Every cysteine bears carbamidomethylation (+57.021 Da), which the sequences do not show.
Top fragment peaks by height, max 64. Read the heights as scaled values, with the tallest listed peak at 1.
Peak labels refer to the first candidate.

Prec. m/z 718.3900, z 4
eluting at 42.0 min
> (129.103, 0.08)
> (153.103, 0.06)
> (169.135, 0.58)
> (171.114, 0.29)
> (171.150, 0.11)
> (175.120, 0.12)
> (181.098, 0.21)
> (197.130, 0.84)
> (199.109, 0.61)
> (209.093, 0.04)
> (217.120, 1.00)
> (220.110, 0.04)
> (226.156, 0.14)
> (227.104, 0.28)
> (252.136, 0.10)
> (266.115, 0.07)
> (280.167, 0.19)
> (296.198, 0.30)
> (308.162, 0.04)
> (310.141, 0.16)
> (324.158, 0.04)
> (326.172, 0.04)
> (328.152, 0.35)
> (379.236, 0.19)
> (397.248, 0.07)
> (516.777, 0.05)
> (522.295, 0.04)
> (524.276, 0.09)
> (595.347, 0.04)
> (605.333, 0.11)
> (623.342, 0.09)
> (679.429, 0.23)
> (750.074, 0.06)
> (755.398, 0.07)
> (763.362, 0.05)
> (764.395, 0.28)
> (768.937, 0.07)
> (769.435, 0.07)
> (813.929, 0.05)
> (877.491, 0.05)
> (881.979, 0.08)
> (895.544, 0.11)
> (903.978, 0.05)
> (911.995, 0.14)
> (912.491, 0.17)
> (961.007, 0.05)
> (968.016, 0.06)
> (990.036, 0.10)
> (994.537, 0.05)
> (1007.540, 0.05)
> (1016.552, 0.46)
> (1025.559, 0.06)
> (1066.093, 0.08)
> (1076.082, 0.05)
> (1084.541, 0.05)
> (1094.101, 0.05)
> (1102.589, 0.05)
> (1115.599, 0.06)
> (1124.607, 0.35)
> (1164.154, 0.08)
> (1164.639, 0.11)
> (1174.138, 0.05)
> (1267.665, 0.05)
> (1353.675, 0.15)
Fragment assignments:
- int PV-CO, 169.14
- a2, 171.11
- b2-H2O, 181.10
- int PV, 197.13
- b2, 199.11
- int PE-H2O, 209.09
- y2, 217.12
- int PK, 226.16
- int PE, 227.10
- int PVV, 296.20
- int EPV-H2O, 308.16
- b3-H2O, 310.14
- int PEP, 324.16
- int EPV, 326.17
- b3, 328.15
- int VVPT, 397.25
- int PEPVV, 522.30
- b5, 524.28
- a6, 595.35
- b6-H2O, 605.33
- b6, 623.34
- y21+++, 750.07
- y8, 895.54
- y18++, 990.04
- y19-H2O++, 1016.55
- y19++, 1025.56
- y20++, 1076.08
- y21-H2O++, 1115.60
- y21++, 1124.61
- y22++, 1174.14
Top candidate: TPEPVVPTAPELRPSTSTDRPVTPKPT [good, 90%]
Calculated mass: 2869.5185 Da
Precursor mass error: +4.3 ppm
Intensity explained: 68%
Protein match: Mediator of DNA damage checkpoint protein 1 (MDC1, Q14676)
Taxon: Homo sapiens
Precursor neutral mass: 2869.531 Da
Residues whose order the peaks leave open: T1-P2, P4-V5, P10-D19, R20-K25, P26-T27

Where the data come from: Organism: Homo sapiens. The method of fragmentation was HCD.